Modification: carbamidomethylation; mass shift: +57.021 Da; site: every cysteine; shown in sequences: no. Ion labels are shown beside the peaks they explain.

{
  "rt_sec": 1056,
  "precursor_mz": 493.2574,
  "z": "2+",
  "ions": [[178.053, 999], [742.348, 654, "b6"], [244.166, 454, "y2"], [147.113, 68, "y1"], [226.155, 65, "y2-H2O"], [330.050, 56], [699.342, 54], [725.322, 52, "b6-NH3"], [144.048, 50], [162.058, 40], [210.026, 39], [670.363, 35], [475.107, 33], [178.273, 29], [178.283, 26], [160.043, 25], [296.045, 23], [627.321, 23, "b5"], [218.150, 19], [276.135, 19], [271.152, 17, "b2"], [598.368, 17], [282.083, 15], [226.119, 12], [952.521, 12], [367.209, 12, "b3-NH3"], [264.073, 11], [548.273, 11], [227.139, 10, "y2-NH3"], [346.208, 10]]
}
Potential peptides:
* (+43.01)-ARINEDPK [85%]
Modifications: carbamylation on the N-terminus | Intensity explained: 47% | Bond coverage: 4 of 7 | Precursor neutral mass: 984.500 Da | Residues the ladder does not order: A1-R2, I3-E5

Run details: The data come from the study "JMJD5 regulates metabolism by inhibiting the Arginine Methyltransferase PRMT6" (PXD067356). The study covers Homo sapiens and Mus musculus. Experimental condition: genotype: JMJD5 wild type. enzyme=trypsin. Mass spectrometer Orbitrap Fusion Lumos, fragmentation HCD.